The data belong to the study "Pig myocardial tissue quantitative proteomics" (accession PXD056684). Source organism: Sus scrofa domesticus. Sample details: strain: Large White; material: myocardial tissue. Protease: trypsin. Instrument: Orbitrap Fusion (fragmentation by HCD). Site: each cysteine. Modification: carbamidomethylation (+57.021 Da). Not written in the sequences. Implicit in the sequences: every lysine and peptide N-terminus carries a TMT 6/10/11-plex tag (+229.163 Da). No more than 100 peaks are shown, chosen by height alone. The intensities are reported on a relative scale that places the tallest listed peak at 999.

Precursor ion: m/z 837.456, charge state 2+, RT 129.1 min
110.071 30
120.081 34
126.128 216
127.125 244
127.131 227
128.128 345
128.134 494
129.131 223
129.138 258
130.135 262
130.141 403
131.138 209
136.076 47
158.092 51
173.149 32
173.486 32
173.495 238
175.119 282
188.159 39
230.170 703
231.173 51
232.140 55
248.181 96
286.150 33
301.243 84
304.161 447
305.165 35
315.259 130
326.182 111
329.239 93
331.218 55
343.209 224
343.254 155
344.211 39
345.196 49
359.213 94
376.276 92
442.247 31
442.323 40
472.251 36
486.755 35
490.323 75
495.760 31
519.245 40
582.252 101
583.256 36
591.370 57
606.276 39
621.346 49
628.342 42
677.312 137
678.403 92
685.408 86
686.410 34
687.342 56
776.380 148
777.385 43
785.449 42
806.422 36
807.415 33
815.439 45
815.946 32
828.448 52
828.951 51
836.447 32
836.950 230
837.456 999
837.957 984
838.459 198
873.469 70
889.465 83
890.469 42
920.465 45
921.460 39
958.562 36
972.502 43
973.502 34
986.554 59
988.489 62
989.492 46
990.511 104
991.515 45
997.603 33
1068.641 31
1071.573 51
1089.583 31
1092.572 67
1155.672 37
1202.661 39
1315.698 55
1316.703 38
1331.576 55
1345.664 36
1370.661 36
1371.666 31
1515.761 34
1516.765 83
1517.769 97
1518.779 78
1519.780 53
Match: ECSAVLTVLEPAR
Match probability: 99%
Chemical formula: C69[13C]4H125N18[15N]O23S
Theoretical neutral mass: 1672.9021 Da
Bond coverage: 11 of 12
Taxon: Sus scrofa
Measured neutral mass: 1672.897 Da
Order taken from the database: P11-A12
Identified fragments: tag reporter at 126.128 | tag reporter at 127.125 | tag reporter at 127.131 | tag reporter at 128.128 | tag reporter at 128.134 | tag reporter at 129.131 | tag reporter at 129.138 | tag reporter at 130.135 | tag reporter at 130.141 | tag reporter at 131.138 | y1-NH3+ at 158.092 | y1+ at 175.119 | whole tag at 230.170 | whole tag isotope at 231.173 | y3-NH3+ at 326.182 | a1+ at 331.218 | y3+ at 343.209 | y3+ isotope at 344.211 | b1+ at 359.213 | y4+ at 472.251 | b2+ at 519.245 | b3+ at 606.276 | b4+ at 677.312 | b5+ at 776.380 | b5+ isotope at 777.385 | y7+ at 785.449 | precursor-H2O++ at 828.448 | precursor-H2O++ isotope at 828.951 | precursor++ at 837.456 | precursor++ isotope at 837.957 | precursor++ 2nd isotope at 838.459 | b6+ at 889.465 | b6+ isotope at 890.469 | b7-H2O+ at 972.502 | b7-H2O+ isotope at 973.502 | b7+ at 990.511 | b7+ isotope at 991.515 | y9+ at 997.603 | y10+ at 1068.641 | b8-H2O+ at 1071.573 | b8+ at 1089.583 | y11+ at 1155.672 | b9+ at 1202.661 | y12+ at 1315.698 | y12+ isotope at 1316.703
Probably mixed in: IFTSIGEDYDER, 2+, precursor 837.41. Ions: y2+ at 304.161 | b2+ at 490.323 | y4+ at 582.252 | b3+ at 591.370 | b4+ at 678.403 | b8+ at 1092.572 | y11+ at 1331.576 | b10+ at 1370.661